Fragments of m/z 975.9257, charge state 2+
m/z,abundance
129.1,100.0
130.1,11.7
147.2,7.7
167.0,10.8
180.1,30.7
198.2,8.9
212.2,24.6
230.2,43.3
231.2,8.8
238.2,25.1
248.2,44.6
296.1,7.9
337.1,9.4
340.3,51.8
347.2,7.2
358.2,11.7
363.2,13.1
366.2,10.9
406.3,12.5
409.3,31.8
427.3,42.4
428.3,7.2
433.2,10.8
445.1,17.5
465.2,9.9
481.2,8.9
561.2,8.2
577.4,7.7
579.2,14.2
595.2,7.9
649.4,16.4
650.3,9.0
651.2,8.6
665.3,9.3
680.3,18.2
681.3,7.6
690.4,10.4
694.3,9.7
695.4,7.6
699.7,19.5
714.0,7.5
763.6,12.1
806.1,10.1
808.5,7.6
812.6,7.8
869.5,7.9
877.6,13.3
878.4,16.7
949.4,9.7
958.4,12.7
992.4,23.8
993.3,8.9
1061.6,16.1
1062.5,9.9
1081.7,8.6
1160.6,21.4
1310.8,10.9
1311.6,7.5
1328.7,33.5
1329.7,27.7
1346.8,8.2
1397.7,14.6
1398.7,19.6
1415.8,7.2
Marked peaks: 129.1 -> b2; 147.2 -> y1; 212.2 -> b3-H2O; 230.2 -> b3; 248.2 -> y2; 340.3 -> b4-H2O; 358.2 -> b4; 363.2 -> y3; 427.3 -> b5-H3PO4; 428.3 -> b5-H3PO4 M+1; 561.2 -> y5-H2O; 579.2 -> y5; 595.2 -> b7-H3PO4; 665.3 -> a7 or y12^2+; 680.3 -> y6; 694.3 -> b8-H3PO4; 714.0 -> y13^2+; 808.5 -> y7; 812.6 -> y15-H3PO4^2+; 878.4 -> y8-NH3; 958.4 -> b10-H3PO4; 992.4 -> y9; 993.3 -> y9 M+1; 1061.6 -> y10-H3PO4; 1062.5 -> y10-H3PO4 M+1; 1160.6 -> y11-H3PO4; 1328.7 -> y13-H3PO4
Sequence: AGTKS[Phospho]PAVS[Phospho]PSKTSEDTK
Probability correct: 85%
Competing matches: AGT[Phospho]KSPAVS[Phospho]PSKTSEDTK, 10%
Molecular formula: C74H129N21O36P2
Monoisotopic mass: 1949.8384 Da
Precursor mass error: -0.8 ppm
Bonds covered: 11 of 17
From protein: Beta-adducin (Add2, Q9QYB8)
Protein positions: 610-627
Species: Mus musculus

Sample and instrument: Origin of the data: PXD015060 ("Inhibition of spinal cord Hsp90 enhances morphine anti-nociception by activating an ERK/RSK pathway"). Derived from Mus musculus. Sample details: material: spinal cord lysate; extract: SDS-PAGE gel slice, in-gel trypsin digest. These spectra were measured on Orbitrap Fusion Lumos. Fragments were measured at unit resolution, so match them within 0.5 m/z.